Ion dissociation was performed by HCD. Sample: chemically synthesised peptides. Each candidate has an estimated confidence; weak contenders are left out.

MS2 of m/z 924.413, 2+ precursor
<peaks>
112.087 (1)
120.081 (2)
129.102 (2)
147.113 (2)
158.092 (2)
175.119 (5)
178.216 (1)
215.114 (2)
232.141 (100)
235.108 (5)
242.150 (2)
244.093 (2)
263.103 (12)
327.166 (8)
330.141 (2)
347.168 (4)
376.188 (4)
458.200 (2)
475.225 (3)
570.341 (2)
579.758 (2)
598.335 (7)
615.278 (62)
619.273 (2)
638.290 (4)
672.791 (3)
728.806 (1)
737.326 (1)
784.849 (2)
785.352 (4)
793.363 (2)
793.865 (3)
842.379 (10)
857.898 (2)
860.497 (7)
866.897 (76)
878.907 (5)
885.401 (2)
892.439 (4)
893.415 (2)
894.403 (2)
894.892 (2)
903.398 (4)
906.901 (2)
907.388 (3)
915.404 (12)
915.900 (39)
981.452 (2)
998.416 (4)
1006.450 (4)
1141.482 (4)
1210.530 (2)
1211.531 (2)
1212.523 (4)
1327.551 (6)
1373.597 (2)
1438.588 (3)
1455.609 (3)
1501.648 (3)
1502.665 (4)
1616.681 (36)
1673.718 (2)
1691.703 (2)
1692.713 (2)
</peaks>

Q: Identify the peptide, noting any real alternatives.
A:
- DFLQDAC[+57.0215]RGFYQDGR - almost certain

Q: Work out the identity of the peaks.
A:
  232.141 y2
  866.897 y14(2+)
  615.278 y10(2+)
  915.900 precursor-NH3(2+)
  1616.681 b13
  915.404 precursor-H2O(2+)
  263.103 b2
  842.379 y7
  1327.551 y11-NH3
  175.119 y1
  235.108 a2
  376.188 b3
  347.168 y3
  1006.450 b8
  785.352 y6
  1141.482 y9-NH3
  638.290 y5
  1212.523 y10-NH3
  672.791 y11(2+)
  475.225 y4
  1501.648 b12
  1455.609 y12-NH3
  793.865 y13(2+) iso1
  158.092 y1-NH3
  1373.597 b11
  1211.531 y10-H2O
  242.150 int(LQ)
  793.363 y13(2+)
  1210.530 b10
  981.452 y8-NH3
  330.141 y3-NH3
  784.849 y13-NH3(2+)
  857.898 y14-H2O(2+)
  458.200 y4-NH3
  244.093 int(QD)
  579.758 y9(2+)
  619.273 b5
  120.081 immonium F
  215.114 y2-NH3
  112.087 immonium R-NH3

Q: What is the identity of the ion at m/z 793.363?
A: m/z 793.363 corresponds to y13(2+), i.e. the last 13 residues (LQDACRGFYQDGR), charge 2+.

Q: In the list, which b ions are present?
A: b2, b3, b5, b8, b10, b11, b12 and b13.

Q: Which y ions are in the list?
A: y1, y2, y3, y4, y5, y6, y7, y9, y10, y11, y13 and y14.